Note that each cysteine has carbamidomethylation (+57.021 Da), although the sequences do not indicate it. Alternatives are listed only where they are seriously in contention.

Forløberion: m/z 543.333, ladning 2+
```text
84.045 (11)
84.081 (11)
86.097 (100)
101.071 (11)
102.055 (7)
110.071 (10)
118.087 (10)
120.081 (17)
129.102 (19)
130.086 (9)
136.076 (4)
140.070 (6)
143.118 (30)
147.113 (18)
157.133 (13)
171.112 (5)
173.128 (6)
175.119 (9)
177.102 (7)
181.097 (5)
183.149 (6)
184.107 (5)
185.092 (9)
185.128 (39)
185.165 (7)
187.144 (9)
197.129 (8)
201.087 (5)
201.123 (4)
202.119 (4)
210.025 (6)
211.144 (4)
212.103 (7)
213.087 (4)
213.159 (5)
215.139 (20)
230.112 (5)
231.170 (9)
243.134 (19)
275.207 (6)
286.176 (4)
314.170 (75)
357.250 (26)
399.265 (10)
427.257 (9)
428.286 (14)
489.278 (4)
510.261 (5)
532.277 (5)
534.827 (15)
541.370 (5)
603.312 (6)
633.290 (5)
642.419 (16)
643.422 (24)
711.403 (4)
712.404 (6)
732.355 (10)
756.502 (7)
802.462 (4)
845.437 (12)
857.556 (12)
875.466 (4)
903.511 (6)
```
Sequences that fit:
1. QTTITIAPIK | firm
Modifications: none
Formula: C49H88N12O15
Monoisotopic mass: 1084.6492 Da
Bond coverage: 6 of 9
Protein: succinate dehydrogenase (RAM_04335, A0A9R0U690)
Location: 106-115
Protein's organism: Amycolatopsis mediterranei
Measured neutral mass: 1084.651 Da
Order taken from the database: Q1-T2, T3-I4, P8-I9
Fragment matches:
ion	m/z
immonium L/I	86.097
y3	357.250
y1-H2O	129.102
y1	147.113
y6	642.419
y4	428.286
immonium Q-NH3	84.045
immonium K-NH3	84.081
a1	101.071
y1-NH3	130.086
b2-H2O	212.103
b2	230.112
y5	541.370
b7-H2O	711.403
int. TIA	286.176
a2	202.119
b2-NH3	213.087

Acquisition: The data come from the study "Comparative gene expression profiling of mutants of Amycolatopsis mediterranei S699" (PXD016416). Taxonomy: Amycolatopsis mediterranei S699. For digestion, trypsin was used. For these measurements the instrument was Q Exactive.